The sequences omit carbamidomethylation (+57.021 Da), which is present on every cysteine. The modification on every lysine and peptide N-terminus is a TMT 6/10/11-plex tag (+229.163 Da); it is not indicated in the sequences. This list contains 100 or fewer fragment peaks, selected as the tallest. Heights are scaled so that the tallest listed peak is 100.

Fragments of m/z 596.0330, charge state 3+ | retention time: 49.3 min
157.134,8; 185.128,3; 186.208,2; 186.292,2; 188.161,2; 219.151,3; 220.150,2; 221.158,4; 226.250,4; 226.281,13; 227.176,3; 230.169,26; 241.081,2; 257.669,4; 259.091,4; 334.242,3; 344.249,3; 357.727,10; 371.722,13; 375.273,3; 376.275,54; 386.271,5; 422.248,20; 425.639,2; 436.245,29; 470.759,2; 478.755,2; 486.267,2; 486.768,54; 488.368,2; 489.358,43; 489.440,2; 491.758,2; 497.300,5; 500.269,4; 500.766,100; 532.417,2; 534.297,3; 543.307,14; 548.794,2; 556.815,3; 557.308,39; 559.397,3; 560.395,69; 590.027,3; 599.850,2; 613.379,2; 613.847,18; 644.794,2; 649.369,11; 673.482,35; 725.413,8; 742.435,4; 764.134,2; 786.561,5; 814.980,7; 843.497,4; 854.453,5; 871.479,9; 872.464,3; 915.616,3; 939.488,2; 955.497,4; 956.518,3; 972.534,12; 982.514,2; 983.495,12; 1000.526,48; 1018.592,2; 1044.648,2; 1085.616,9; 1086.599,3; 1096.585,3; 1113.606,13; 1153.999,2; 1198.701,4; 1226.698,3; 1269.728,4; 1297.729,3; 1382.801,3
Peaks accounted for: 500.766 (b6++) | 560.395 (y3+) | 376.275 (y1+) | 1000.526 (b6+) | 489.358 (y2+) | 557.308 (b7++) | 673.482 (y4+) | 436.245 (b5++) | 230.169 (cleaved tag) | 613.847 (b8++) | 1113.606 (b7+) | 371.722 (b4++) | 983.495 (b6-NH3+) | 972.534 (a6+) | 649.369 (b9++) | 1085.616 (a7+) | 871.479 (b5+) | 725.413 (b4-NH3+) | 157.134 (internal LA-CO) | 854.453 (b5-NH3+) | 497.300 (b2-NH3+) | 386.271 (b1+) | 786.561 (y5+) | 742.435 (b4+) | 259.091 (internal EE) | 257.669 (b2++) | 1198.701 (a8+) | 1269.728 (a9+) | 1382.801 (y10-H2O+) | 1226.698 (b8+) | 185.128 (internal LA) | 1297.729 (b9+) | 227.176 (internal IL) | 1096.585 (b7-NH3+) | 590.027 (precursor-H2O+++) | 915.616 (y6+) | 982.514 (b6-H2O+) | 491.758 (b6-H2O++) | 1044.648 (y7+) | 548.794 (b7-NH3++) | 241.081 (internal EE-H2O)
Leading candidate: RQVEEEILALK
Estimated probability: 0.99
Calculated monoisotopic mass: 1785.0766 Da; Bonds covered: 9 of 10; Protein match: Plectin (PLEC, Q15149); Order not shown by the fragments: V3-E4

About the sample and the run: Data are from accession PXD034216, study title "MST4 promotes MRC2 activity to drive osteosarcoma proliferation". Derived from Homo sapiens. The digestion used trypsin. Fragmentation: HCD; instrument: Orbitrap Fusion.